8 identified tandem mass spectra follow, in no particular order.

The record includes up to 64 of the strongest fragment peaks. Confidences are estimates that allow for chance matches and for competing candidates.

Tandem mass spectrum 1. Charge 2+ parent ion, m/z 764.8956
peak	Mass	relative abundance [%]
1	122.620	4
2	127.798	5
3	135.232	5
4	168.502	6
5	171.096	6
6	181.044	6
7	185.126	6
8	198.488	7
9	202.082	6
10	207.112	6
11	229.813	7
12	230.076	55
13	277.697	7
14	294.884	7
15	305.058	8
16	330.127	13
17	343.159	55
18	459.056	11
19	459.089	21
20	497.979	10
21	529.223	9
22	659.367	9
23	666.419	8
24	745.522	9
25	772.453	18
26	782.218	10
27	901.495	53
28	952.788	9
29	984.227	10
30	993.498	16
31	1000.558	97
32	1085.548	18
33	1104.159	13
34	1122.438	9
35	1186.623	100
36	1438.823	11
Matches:
1) NDLGEVELEQAAIK (0.90)
Interpreted peaks: internal AI 185.126; a2 202.082; b2 230.076; b3 343.159; b5 529.223; y6 659.367; y7 772.453; y8 901.495; y9 1000.558; y11 1186.623

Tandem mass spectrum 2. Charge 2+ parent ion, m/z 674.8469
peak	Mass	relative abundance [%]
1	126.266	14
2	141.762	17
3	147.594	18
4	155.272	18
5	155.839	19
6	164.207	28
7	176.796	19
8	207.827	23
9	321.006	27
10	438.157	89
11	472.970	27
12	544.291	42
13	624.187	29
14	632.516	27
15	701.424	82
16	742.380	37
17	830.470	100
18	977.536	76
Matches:
1) ENQFETAQIIR (0.90)
Interpreted peaks: y9-18^2+ 544.291; y6 701.424; y7 830.470; y8 977.536

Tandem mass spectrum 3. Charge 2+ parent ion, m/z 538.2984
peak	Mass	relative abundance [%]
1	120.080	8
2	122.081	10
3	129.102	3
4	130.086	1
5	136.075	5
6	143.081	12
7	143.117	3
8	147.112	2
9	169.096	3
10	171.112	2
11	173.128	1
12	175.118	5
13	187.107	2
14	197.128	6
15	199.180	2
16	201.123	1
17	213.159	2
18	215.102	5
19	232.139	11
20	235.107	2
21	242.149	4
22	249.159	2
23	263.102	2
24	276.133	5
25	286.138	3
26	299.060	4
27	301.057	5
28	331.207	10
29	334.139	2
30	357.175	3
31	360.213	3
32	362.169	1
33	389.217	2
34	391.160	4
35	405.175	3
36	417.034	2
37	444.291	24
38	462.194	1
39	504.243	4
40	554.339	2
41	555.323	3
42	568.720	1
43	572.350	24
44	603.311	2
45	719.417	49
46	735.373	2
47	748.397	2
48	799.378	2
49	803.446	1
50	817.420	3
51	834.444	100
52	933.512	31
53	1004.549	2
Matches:
1) AAVDFQLVGR (0.99)
Interpreted peaks: imm(F) 120.080; b2 143.081; internal AV-28 143.117; internal AV 171.112; y1 175.118; internal VD-28 187.107; internal LV 213.159; internal VD 215.102; y2 232.139; internal DF-28 235.107; b3 242.149; internal DF 263.102; internal FQ 276.133; internal AVD 286.138; y3 331.207; b4 357.175; y6^2+ 360.213; internal VDF 362.169; internal FQL 389.217; internal DFQ 391.160; y4 444.291; b5 504.243; y5-17 555.323; y5 572.350; y6 719.417; y7-17 817.420; y7 834.444; y8 933.512; y9 1004.549

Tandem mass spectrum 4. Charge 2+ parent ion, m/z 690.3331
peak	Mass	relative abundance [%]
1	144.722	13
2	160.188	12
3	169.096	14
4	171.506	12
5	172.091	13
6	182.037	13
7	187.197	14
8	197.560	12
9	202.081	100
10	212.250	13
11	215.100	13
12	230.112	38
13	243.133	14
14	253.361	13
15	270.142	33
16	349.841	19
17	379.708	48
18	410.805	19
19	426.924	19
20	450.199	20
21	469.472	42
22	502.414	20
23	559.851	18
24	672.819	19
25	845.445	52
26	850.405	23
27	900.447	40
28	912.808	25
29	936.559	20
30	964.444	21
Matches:
1) SNLTNAEM[Oxidation]TNLR (0.90)
Interpreted peaks: b2 202.081; y7 850.405; y8-64 900.447; y8 964.444

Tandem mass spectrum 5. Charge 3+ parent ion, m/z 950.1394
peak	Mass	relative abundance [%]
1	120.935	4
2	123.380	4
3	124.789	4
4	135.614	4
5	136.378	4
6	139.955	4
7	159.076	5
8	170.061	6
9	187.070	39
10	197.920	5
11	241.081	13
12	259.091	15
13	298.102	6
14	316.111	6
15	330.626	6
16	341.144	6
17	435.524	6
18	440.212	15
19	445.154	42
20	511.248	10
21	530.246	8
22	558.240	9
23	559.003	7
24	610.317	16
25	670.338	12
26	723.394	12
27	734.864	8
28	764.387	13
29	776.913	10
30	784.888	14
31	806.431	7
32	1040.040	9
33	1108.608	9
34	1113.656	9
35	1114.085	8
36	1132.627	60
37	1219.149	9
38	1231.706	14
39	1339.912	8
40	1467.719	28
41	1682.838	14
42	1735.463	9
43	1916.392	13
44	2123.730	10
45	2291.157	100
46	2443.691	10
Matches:
1) GEEEIPDGAVAVLTPDM[Oxidation]PDVLSHVSVR (0.90)
Interpreted peaks: a2 159.076; b2 187.070; internal EE-18 241.081; internal EE 259.091; b3-18 298.102; b3 316.111; internal PDGA 341.144; internal PDGAV 440.212; b4 445.154; internal PDGAVA 511.248; a5 530.246; b5 558.240; y14^2+ 784.888; y20^2+ 1040.040; y10 1108.608; y13 1467.719; y22 2291.157

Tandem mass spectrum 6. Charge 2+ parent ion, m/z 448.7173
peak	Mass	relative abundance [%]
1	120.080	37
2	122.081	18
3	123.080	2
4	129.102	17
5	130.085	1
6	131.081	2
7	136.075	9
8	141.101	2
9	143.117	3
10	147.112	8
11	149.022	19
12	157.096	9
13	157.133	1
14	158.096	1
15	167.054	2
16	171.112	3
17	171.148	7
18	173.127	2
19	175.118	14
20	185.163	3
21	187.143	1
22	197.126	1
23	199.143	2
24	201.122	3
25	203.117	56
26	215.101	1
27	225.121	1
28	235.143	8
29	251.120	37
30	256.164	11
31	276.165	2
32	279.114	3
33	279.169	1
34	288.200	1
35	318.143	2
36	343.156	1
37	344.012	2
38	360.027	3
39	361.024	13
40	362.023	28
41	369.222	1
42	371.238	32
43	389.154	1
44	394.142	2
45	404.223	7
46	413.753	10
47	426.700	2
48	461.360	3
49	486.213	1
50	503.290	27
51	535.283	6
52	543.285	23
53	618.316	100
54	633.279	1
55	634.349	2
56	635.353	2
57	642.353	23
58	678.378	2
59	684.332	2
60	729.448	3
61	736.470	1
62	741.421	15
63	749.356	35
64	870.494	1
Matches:
1) FMDVQTR (0.99)
Interpreted peaks: imm(F) 120.080; y1 175.118; internal DV 215.101; a2 251.120; y2 276.165; b2 279.114; b3 394.142; y3 404.223; y4 503.290; y5 618.316; y6 749.356

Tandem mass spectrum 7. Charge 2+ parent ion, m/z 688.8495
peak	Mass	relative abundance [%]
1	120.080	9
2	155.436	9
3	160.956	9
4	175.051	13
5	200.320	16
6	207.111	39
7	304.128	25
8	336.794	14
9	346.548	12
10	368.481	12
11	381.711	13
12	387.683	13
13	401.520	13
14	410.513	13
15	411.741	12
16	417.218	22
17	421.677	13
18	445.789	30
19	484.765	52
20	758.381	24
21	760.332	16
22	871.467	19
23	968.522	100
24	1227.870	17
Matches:
1) SFSSPLNQVQNR (0.90)
Source protein: Eukaryotic translation initiation factor 3 subunit E (TIF3E1, Q9C5Z3)
Organism: Arabidopsis thaliana
Interpreted peaks: imm(F) 120.080; a2 207.111; b3-18 304.128; y3 417.218; y8^2+ 484.765; y6 758.381; y7 871.467; y8 968.522

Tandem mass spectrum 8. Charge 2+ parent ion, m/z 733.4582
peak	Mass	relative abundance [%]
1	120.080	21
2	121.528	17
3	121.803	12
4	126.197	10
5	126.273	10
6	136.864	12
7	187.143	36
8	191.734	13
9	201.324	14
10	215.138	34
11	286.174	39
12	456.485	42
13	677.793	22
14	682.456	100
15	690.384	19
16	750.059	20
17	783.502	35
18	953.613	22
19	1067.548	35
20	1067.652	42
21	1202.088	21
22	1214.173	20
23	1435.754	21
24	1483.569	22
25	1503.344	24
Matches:
1) TLALNGLTPLLIAR (0.90)
Interpreted peaks: a2 187.143; b2 215.138; b3 286.174; y6 682.456; y7 783.502; y9 953.613; y10 1067.652

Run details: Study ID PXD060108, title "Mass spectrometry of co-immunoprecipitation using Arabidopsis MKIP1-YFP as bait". Taxon: Arabidopsis thaliana. The proteins underwent trypsin digestion. The data come from Q Exactive. Fragment peaks have been charge-reduced to 1+ wherever their charge could be determined.